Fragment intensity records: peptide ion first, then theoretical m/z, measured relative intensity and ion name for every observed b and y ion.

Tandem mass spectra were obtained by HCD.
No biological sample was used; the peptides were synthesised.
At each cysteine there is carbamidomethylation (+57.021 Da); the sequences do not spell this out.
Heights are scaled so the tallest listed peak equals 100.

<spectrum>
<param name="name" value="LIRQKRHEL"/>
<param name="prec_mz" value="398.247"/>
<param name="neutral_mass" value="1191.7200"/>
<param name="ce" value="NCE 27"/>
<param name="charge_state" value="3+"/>
<mz_array>132.102 466.799 483.783 531.320 540.325</mz_array>
<intensity_array>4.78 16.42 12.23 19.04 100.00</intensity_array>
<ann>"y1" "b7++" "y7++" "b8++" "y8++"</ann>
</spectrum>

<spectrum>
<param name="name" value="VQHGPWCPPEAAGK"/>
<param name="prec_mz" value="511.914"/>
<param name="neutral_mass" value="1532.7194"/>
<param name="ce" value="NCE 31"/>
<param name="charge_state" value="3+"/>
<mz_array>147.113 204.134 228.134 275.171 286.656 335.182 346.208 353.177 365.193 415.197 422.215 433.192 475.251 481.719 519.267 572.304 669.357 705.347 829.387 865.377</mz_array>
<intensity_array>4.32 2.83 2.45 2.92 3.58 42.09 6.49 8.03 6.03 2.70 6.02 5.73 4.14 1.59 1.64 40.16 100.00 12.52 4.05 10.35</intensity_array>
<ann>"y1" "y2" "b2" "y3" "y6++" "y7++" "y4" "b6++" "b3" "y8++" "b4" "b7++" "y5" "b8++" "b5" "y6" "y7" "b6" "y8" "b7"</ann>
</spectrum>

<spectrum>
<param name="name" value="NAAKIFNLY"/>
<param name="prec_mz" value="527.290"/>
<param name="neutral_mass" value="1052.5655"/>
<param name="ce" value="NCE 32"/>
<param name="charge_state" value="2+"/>
<mz_array>182.081 186.087 257.124 295.165 385.219 409.208 498.303 645.372 669.361 759.415 797.456 868.493 872.499 939.530</mz_array>
<intensity_array>100.00 41.55 18.96 32.89 6.45 2.35 24.33 22.00 2.45 62.65 11.54 26.88 16.22 5.67</intensity_array>
<ann>"y1" "b2" "b3" "y2" "b4" "y3" "b5" "b6" "y5" "b7" "y6" "y7" "b8" "y8"</ann>
</spectrum>

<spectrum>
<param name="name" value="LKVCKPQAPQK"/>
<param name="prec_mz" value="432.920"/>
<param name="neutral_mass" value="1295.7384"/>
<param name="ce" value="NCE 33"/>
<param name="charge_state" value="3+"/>
<mz_array>147.113 242.186 334.690 341.255 372.224 398.737 443.261 463.268 478.753 511.794 528.287 575.824 592.334 668.373 796.468 925.529 956.498 1055.567</mz_array>
<intensity_array>28.15 21.09 6.71 6.59 37.06 13.20 12.89 4.73 48.46 3.76 100.00 4.93 47.51 97.17 28.27 3.98 9.27 4.20</intensity_array>
<ann>"y1" "b2" "y6++" "b3" "y3" "y7++" "y4" "b8++" "y8++" "b9++" "y9++" "b10++" "y10++" "y6" "y7" "b8" "y8" "y9"</ann>
</spectrum>

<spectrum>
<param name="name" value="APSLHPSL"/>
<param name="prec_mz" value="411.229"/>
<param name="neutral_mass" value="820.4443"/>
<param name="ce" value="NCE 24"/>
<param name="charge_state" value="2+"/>
<mz_array>110.071 132.102 169.097 219.134 253.640 256.129 302.166 316.187 327.184 345.682 369.213 375.711 453.246 506.272 566.330 603.325 653.362 690.357 750.414</mz_array>
<intensity_array>0.75 1.10 9.82 1.48 0.07 0.99 0.12 16.39 1.14 3.92 0.45 100.00 2.20 5.92 1.61 0.33 21.91 0.72 7.46</intensity_array>
<ann>"imm(H)" "y1" "b2" "y2" "b5++" "b3" "b6++" "y3" "y6++" "b7++" "b4" "y7++" "y4" "b5" "y5" "b6" "y6" "b7" "y7"</ann>
</spectrum>

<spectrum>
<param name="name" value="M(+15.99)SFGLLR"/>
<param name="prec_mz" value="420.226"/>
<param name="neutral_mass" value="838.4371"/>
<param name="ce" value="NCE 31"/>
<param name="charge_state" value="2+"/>
<mz_array>175.119 235.075 288.203 382.143 401.287 439.165 458.309 605.377 692.409</mz_array>
<intensity_array>34.96 13.99 19.79 3.91 18.98 0.40 100.00 52.05 30.81</intensity_array>
<ann>"y1" "b2" "y2" "b3" "y3" "b4" "y4" "y5" "y6"</ann>
</spectrum>

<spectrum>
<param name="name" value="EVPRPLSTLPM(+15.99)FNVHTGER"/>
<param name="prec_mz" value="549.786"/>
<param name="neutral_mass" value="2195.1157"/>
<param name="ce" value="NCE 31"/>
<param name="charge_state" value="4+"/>
<mz_array>175.119 181.095 229.118 300.148 326.171 349.683 361.183 401.857 406.704 439.552 462.231 480.238 482.272 497.290 553.756 572.291 599.290 602.282 619.334 656.676 658.824 698.358 779.441 812.401 857.933 880.489 959.469 993.573 1106.505 1203.557</mz_array>
<intensity_array>9.47 5.78 10.92 5.07 2.35 1.42 7.54 34.86 2.01 0.98 16.70 6.88 1.61 1.02 12.60 2.38 24.80 100.00 1.13 39.28 4.73 8.45 1.41 12.43 1.57 9.78 21.35 2.12 3.18 3.55</intensity_array>
<ann>"y1" "y3++" "b2" "y5++" "b3" "y6++" "y3" "y10+++" "y7++" "y11+++" "y4" "y8++" "b4" "b9++" "y9++" "y15+++" "y5" "y10++" "b11++" "y17+++" "y11++" "y6" "b7" "y7" "y15++" "b8" "y8" "b9" "y9" "y10"</ann>
</spectrum>

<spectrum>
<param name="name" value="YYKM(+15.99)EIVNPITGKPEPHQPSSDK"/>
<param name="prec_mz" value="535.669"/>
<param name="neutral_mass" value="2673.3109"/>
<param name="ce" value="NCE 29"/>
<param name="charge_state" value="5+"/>
<mz_array>147.113 267.132 327.134 349.172 366.157 399.691 422.699 436.218 448.217 455.229 469.900 472.233 507.595 529.255 533.257 539.946 561.265 577.960 602.264 610.983 625.312 653.823 661.315 704.347 760.889 798.374 809.415 844.391 866.437 895.427 943.459 1057.502 1121.522</mz_array>
<intensity_array>14.62 5.57 6.27 4.68 6.45 13.12 12.07 9.98 50.05 5.65 8.56 3.41 3.22 19.35 62.50 100.00 39.21 18.32 3.13 4.01 7.98 19.24 10.13 73.93 17.52 5.87 37.70 25.12 5.89 15.75 8.04 6.43 24.08</intensity_array>
<ann>"y1" "y5++" "b2" "y3" "b5++" "y7++" "b6++" "y12+++" "y8++" "b3" "y13+++" "b7++" "y14+++" "b8++" "y5" "y15+++" "y10++" "y16+++" "b4" "y17+++" "y11++" "y12++" "y6" "y13++" "y14++" "y7" "y15++" "b6" "y16++" "y8" "b7" "b8" "y10"</ann>
</spectrum>